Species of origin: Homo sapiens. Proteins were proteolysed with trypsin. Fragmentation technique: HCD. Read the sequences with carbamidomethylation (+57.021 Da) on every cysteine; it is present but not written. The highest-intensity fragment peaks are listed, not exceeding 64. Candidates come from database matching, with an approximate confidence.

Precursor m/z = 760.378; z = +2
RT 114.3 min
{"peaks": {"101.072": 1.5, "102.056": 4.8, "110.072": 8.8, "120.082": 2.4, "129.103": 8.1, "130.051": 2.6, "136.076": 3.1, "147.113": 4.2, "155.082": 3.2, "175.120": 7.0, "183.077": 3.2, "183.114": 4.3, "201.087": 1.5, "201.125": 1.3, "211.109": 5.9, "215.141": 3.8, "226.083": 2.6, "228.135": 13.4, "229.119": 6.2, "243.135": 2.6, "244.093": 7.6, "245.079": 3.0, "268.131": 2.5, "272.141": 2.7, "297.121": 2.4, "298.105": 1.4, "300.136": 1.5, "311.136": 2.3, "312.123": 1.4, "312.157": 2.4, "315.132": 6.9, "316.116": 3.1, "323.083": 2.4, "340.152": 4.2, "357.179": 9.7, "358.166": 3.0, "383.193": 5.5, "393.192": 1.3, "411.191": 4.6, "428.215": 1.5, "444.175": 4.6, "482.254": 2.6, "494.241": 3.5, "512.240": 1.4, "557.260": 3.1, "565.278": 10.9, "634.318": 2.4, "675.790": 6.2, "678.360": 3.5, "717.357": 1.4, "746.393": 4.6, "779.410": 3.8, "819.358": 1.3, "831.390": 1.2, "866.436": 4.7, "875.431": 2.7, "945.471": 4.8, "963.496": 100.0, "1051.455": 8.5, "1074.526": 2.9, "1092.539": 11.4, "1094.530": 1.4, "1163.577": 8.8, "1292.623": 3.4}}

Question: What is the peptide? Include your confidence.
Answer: LNEAQ(+0.98)PSTIATSMR
Estimated probability: 0.99

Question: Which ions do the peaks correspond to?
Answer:
mz,ion
102.056,imm E
175.120,y1
183.077,EA-H2O internal
201.087,EA internal
211.109,b2-NH3
215.141,TI internal
226.083,NE-H2O internal
228.135,b2
244.093,NE internal
297.121,NEA-H2O internal
315.132,NEA internal
340.152,b3-NH3
357.179,b3
393.192,y3
411.191,b4-NH3
428.215,b4
444.175,NEAQ(+0.98) internal
482.254,y9++
494.241,y4
557.260,b5
565.278,y5
678.360,y6
779.410,y7
866.436,y8
963.496,y9
1074.526,y10-H2O
1092.539,y10
1163.577,y11
1292.623,y12

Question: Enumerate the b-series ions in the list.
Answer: b2, b3, b4 and b5.

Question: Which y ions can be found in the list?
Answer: y1, y3, y4, y5, y6, y7, y8, y9, y10, y11 and y12.